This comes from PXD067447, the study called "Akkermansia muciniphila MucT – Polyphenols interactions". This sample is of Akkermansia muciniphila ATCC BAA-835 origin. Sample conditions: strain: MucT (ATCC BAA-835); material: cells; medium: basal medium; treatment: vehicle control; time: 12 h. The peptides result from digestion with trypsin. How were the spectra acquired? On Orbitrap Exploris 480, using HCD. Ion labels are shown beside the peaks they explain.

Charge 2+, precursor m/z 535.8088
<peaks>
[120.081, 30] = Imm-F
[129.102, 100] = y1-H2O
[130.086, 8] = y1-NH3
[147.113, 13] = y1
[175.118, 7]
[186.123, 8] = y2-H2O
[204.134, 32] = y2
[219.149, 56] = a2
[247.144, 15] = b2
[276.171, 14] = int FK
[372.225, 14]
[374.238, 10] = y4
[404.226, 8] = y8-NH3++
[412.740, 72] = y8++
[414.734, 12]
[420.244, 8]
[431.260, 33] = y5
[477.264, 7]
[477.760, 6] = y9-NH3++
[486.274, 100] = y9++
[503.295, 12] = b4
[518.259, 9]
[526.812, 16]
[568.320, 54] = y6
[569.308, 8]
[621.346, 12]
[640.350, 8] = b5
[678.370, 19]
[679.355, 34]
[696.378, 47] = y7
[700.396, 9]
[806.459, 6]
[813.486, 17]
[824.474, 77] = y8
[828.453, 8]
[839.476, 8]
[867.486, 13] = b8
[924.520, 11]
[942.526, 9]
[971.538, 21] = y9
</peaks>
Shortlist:
1. VFKQHGGIGK: almost certain, 99%
PTMs: none
Chemical formula: C49H79N15O12
Matched intensity: 77%
Bond coverage: 8 of 9
Protein: Small ribosomal subunit protein uS19 (rpsS, B2UMT6)
Residues: 79-88
Measured neutral mass: 1069.603 Da
Order not fixed by the main ion series: G7-I8